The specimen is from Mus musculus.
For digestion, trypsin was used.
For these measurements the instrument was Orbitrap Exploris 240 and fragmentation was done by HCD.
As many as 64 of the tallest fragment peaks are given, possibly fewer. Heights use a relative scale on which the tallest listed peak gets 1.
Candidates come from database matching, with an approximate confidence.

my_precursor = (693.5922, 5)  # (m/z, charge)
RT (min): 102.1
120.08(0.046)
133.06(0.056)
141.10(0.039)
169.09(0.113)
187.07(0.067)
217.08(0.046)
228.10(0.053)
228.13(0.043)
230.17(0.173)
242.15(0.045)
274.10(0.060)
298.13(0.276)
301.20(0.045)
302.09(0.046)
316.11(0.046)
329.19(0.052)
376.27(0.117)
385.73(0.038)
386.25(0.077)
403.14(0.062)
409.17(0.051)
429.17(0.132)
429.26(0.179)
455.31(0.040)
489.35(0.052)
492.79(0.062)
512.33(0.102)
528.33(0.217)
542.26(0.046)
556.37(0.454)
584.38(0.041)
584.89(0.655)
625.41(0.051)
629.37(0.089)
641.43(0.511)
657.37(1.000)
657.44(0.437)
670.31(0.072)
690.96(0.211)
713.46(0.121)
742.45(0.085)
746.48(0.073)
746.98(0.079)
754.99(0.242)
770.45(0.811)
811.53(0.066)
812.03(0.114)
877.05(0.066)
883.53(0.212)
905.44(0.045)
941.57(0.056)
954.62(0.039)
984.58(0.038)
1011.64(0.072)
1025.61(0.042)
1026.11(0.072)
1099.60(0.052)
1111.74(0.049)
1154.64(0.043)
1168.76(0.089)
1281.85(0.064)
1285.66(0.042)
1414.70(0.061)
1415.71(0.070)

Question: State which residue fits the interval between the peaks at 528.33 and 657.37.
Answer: Gap: 129.04 | Match: glutamate (E) | Residue mass: 129.04

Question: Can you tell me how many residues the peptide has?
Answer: 26 residues long.

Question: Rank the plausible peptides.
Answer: (tmt)-AQVEIITDGEEPAEMIQVLGPK(tmt)PALK(tmt) (very high)

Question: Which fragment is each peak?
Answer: internal PA-CO = 141.10, internal PA = 169.09, internal GE = 187.07, internal TD = 217.08, internal QV = 228.13, tag ion = 230.17, internal IQ = 242.15, internal TDG = 274.10, internal EPA = 298.13, b1 = 301.20, internal DGE = 302.09, internal GEE = 316.11, y1 = 376.27, internal TDGE = 403.14, internal PAEM = 429.17, b2 = 429.26, internal PK(tmt) = 455.31, y2 = 489.35, internal GPK(tmt) = 512.33, b3 = 528.33, internal PAEMI = 542.26, y6^2 = 556.37, y7^2 = 584.89, internal LGPK(tmt) = 625.41, a4 = 629.37, y8^2 = 641.43, b4 = 657.37, y4 = 657.44, internal PAEMIQ = 670.31, y9^2 = 690.96, a5 = 742.45, y10-NH3^2 = 746.48, y10-NH3^2+i = 746.98, y10^2 = 754.99, b5 = 770.45, y11^2 = 811.53, y11^2+i = 812.03, y12^2 = 877.05, b6 = 883.53, y13^2 = 941.57, b7 = 984.58, y15^2 = 1025.61, y15^2+i = 1026.11, b8 = 1099.60, y6 = 1111.74, y17^2 = 1154.64, y7 = 1168.76, y8 = 1281.85, b10 = 1285.66, b11 = 1414.70, b11+i = 1415.71